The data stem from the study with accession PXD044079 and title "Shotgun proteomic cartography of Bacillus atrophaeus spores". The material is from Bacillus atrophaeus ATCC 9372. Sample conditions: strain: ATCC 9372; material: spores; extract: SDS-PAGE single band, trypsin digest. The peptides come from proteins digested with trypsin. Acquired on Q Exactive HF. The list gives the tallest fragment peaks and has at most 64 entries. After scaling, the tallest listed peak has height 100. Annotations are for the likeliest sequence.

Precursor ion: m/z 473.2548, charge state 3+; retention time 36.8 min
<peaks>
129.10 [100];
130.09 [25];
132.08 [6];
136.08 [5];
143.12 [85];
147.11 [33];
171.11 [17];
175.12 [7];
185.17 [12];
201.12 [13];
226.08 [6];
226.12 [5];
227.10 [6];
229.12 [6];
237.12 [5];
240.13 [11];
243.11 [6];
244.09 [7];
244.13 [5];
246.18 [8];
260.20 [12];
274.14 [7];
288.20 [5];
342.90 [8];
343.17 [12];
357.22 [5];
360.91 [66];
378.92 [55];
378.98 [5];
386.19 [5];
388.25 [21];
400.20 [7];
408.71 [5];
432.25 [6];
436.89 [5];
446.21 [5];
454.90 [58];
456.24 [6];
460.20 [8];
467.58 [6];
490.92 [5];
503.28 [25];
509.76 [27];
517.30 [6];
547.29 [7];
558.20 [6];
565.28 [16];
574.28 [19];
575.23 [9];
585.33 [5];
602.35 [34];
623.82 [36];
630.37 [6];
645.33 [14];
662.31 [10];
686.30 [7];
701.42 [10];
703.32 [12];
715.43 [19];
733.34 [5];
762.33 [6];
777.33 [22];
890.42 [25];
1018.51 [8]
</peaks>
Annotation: y(1)-H2O (129.10), y(1)-NH3 (130.09), y(1) (147.11), int. DGA (244.09), y(2) (260.20), y(4) (388.25), b(7)-NH3²⁺ (400.20), b(7)²⁺ (408.71), b(4) (460.20), precursor-NH3³⁺ (467.58), y(5) (503.28), b(5)-NH3 (558.20), b(5) (575.23), y(6)-NH3 (585.33), y(6) (602.35), y(12)²⁺ (645.33), b(6)-NH3 (686.30), b(6) (703.32), y(7) (715.43)
Potential peptides:
1. KTDDDKLVDGAIK 0.98
Molecular formula: C60H104N16O23
Share of listed intensity explained: 35%
Bond coverage: 9 of 12
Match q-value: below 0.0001
Protein match: Carboxy-terminal processing protease (BATR1942_08490, A0ABM5LXJ9)
Protein's organism: Bacillus atrophaeus
Neutral mass: 1416.743 Da
Likely interfering peptide: GIVEKLDDDREK [z=3] - b(2) (171.11), y(3) (432.25), y(4) (547.29), y(5) (662.31), y(6) (777.33), y(7) (890.42), y(8) (1018.51)